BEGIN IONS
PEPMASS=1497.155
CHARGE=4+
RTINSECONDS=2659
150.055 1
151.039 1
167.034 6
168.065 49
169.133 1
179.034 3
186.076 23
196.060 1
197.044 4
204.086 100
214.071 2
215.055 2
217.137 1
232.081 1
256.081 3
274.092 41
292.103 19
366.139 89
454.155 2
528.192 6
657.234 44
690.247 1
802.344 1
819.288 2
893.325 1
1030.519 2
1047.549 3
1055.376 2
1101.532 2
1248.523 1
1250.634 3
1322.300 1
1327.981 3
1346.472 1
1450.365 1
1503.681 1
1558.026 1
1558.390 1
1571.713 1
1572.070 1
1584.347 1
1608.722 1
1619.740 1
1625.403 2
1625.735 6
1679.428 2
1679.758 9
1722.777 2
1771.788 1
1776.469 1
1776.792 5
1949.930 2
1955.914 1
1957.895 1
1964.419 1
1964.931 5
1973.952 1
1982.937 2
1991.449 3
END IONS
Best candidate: unidentified
Precursor neutral mass: 5984.591 Da

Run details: The enzyme used for digestion was trypsin. Fragmentation = HCD.